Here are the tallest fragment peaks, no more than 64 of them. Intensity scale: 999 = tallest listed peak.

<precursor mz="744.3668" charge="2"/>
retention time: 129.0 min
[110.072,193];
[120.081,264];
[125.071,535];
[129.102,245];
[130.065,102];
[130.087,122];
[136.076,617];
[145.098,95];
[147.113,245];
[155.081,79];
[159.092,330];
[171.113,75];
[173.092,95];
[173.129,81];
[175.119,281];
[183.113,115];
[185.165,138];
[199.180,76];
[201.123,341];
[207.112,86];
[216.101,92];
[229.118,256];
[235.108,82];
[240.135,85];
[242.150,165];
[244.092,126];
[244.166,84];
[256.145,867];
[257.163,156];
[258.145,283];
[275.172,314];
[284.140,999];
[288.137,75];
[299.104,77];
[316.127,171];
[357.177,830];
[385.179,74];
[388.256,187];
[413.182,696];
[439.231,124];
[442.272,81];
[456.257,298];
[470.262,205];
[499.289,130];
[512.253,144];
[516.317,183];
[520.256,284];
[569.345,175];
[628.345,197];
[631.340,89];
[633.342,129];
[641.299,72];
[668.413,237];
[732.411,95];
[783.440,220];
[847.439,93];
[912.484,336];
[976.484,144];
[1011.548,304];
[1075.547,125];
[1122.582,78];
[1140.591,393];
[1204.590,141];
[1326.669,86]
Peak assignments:
284.140 b2
256.145 a2
413.182 b3
1140.591 y10-CH4SO
912.484 y8-CH4SO
159.092 immonium W
1011.548 y9-CH4SO
456.257 y4-CH4SO
520.256 y4
175.119 y1
668.413 y6-CH4SO
783.440 y7-CH4SO
569.345 y5-CH4SO
976.484 y8
512.253 b4
1204.590 y10
633.342 y5
1075.547 y9
732.411 y6
847.439 y7
1326.669 y11-CH4SO
641.299 b5
Sequence: PWEVEDVLPTM[Oxidation]R, probability 85% / PWEVEDVLP[Oxidation]TMR, probability 10%
These differ only in where the modification sits.
PTMs: oxidation on M11 | Formula: C66H102N16O21S | Calculated mass: 1486.7126 Da | Backbone bonds with an ion: 8 of 11 | Measured neutral mass: 1486.719 Da

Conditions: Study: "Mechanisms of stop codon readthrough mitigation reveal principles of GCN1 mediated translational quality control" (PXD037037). The study covers Caenorhabditis elegans and Homo sapiens. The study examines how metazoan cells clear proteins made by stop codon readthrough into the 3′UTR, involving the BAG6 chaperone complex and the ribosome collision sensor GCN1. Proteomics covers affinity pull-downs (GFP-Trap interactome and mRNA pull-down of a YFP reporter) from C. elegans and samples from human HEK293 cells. Proteins were digested with trypsin. Fragmentation: HCD; instrument: Q Exactive HF.